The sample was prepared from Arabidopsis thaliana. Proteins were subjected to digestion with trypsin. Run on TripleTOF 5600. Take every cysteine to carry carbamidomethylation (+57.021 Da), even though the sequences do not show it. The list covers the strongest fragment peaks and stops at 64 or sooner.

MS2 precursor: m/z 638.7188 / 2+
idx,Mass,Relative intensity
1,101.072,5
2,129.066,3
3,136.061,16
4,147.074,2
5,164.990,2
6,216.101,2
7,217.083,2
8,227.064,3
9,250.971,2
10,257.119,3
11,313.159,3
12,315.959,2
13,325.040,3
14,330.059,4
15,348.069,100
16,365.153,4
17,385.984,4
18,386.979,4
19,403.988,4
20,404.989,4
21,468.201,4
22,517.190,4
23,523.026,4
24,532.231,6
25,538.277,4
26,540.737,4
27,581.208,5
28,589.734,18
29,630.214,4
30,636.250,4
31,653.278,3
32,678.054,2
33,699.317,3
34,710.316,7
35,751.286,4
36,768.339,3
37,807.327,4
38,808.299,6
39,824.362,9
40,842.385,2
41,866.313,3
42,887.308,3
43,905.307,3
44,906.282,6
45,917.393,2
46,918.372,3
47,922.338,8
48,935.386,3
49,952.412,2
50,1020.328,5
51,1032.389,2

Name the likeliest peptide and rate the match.
GAQNGDRS(ph)PS(ph)Q
Est. probability: 99%

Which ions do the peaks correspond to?
ion	m/z
a2	101.072
b2	129.066
y1	147.074
y2-H3PO4	216.101
b3	257.119
prec-H3PO4++	589.734
prec-NH3++	630.214
y5-H3PO4	636.250
b7	699.317
y6-H3PO4	751.286
b8-H3PO4	768.339
y7-H3PO4	808.299
b8	866.313
y7	906.282
y8-H3PO4	922.338
y8	1020.328
b10-H3PO4	1032.389

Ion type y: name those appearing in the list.
y1, y7 and y8.

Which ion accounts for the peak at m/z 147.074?
m/z 147.074, ion y1, the last residue (Q), charge 1+.

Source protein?
Serine/arginine-rich SC35-like splicing factor SCL30A (SCL30A, Q9LHP2), residues 252 to 262 (shared; other genes: 1).

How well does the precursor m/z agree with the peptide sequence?
Referenced to the computed m/z of 638.7214, the error is -4.1 ppm.